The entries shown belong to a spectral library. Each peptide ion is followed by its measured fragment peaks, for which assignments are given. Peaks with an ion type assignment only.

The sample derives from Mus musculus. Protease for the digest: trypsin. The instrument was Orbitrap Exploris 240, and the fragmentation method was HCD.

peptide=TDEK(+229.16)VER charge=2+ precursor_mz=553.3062
<p m="112.087" h="9"/> (imm(R-NH3))
<p m="158.092" h="9"/> (y1-NH3)
<p m="175.119" h="97"/> (y1)
<p m="189.087" h="5"/> (a2)
<p m="217.082" h="17"/> (b2)
<p m="230.170" h="26"/> (cleaved tag)
<p m="287.135" h="7"/> (y2-NH3)
<p m="304.162" h="5"/> (y2)
<p m="343.189" h="5"/> (b4-H2O++)
<p m="352.195" h="15"/> (b4++)
<p m="380.747" h="22"/> (y4++)
<p m="403.229" h="5"/> (y3)
<p m="436.264" h="9"/> (y5-H2O++)
<p m="445.269" h="100"/> (y5++)
<p m="457.333" h="3"/> (int K(+229.16)V)
<p m="487.308" h="14"/> (int EK(+229.16))
<p m="494.269" h="4"/> (y6-NH3++)
<p m="502.781" h="7"/> (y6++)
<p m="544.301" h="10"/> (precursor-H2O++)
<p m="544.794" h="5"/> (precursor-NH3++)
<p m="586.376" h="10"/> (int EK(+229.16)V)
<p m="602.335" h="5"/> (int DEK(+229.16))
<p m="675.388" h="9"/> (a4)
<p m="685.372" h="3"/> (b4-H2O)
<p m="701.404" h="3"/> (int DEK(+229.16)V)
<p m="703.381" h="31"/> (b4)
<p m="715.419" h="10"/> (int EK(+229.16)VE)
<p m="743.461" h="6"/> (y4-NH3)
<p m="774.453" h="6"/> (a5)
<p m="802.450" h="16"/> (b5)
<p m="872.503" h="4"/> (y5-NH3)
<p m="903.499" h="5"/> (a6)
<p m="931.501" h="20"/> (b6)
<p m="987.531" h="3"/> (y6-NH3)
Estimated probability: 99%

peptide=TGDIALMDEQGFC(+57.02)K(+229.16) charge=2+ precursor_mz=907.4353
<p m="157.133" h="12"/> (int IA-CO)
<p m="159.076" h="12"/> (b2)
<p m="185.128" h="21"/> (int IA)
<p m="230.170" h="50"/> (cleaved tag)
<p m="245.076" h="4"/> (int DE)
<p m="247.074" h="4"/> (int MD)
<p m="256.092" h="8"/> (b3-H2O)
<p m="274.103" h="100"/> (b3)
<p m="286.140" h="8"/> (int GDI)
<p m="300.155" h="7"/> (int DIA)
<p m="357.177" h="10"/> (int GDIA)
<p m="359.192" h="16"/> (a4)
<p m="369.177" h="5"/> (b4-H2O)
<p m="376.275" h="37"/> (y1)
<p m="387.187" h="14"/> (b4)
<p m="430.229" h="13"/> (a5)
<p m="440.214" h="22"/> (b5-H2O)
<p m="458.224" h="29"/> (b5)
<p m="536.306" h="48"/> (y2)
<p m="553.297" h="8"/> (b6-H2O)
<p m="571.309" h="6"/> (b6)
<p m="683.374" h="23"/> (y3)
<p m="740.395" h="71"/> (y4)
<p m="851.428" h="16"/> (y5-NH3)
<p m="868.454" h="26"/> (y5)
<p m="979.486" h="11"/> (y6-H2O)
<p m="997.497" h="30"/> (y6)
<p m="1095.499" h="5"/> (y7-NH3)
<p m="1112.523" h="44"/> (y7)
<p m="1226.543" h="4"/> (y8-NH3)
<p m="1243.564" h="40"/> (y8)
<p m="1356.648" h="20"/> (y9)
<p m="1427.685" h="11"/> (y10)
Estimated probability: 99%